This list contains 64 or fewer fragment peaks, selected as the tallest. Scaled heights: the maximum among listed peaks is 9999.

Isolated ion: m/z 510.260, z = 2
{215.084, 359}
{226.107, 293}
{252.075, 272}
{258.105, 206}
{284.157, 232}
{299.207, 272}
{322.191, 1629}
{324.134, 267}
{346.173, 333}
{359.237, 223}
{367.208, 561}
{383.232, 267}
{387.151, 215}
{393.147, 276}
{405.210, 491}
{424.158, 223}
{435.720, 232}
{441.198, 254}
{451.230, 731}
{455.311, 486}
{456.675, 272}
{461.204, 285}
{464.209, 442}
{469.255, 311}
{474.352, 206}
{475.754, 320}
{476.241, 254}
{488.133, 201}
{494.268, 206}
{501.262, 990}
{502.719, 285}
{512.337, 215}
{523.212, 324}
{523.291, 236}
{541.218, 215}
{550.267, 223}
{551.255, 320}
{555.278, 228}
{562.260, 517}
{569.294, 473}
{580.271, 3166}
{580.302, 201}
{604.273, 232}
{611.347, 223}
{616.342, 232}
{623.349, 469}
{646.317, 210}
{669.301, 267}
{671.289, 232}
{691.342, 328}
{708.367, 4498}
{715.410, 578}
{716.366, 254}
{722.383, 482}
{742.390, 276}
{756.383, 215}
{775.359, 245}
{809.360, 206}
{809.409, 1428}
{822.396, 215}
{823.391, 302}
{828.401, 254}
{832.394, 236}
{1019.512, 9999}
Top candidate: [-17.0265]-QVTKEEFR, confident, 99%
Modified residues: cyclisation to pyroglutamate on the N-terminus; Calculated monoisotopic mass: 1018.5084 Da; Intensity explained: 63%; Source protein: TolB protein (CCNA_00115, A0A0H3C2S9); Protein positions: 144-151; Species: Caulobacter vibrioides; Stretches of unproven order: Q1-V2, F7-R8
Peak annotations: {"a3": 284.157, "y2": 322.191, "y5-NH3^2": 346.173, "y6^2": 405.210, "y3": 451.230, "precursor-H2O^2": 501.262, "y4-H2O": 562.260, "b5": 569.294, "y4": 580.271, "y5-NH3": 691.342, "y5": 708.367, "y6": 809.409, "precursor": 1019.512}

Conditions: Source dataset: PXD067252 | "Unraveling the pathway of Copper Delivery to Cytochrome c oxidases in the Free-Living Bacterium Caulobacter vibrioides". Taxonomy: Caulobacter vibrioides NA1000. Sample details: strain: NA1000; material: whole cells. The proteins were cleaved with trypsin. Which instrument? timsTOF Pro.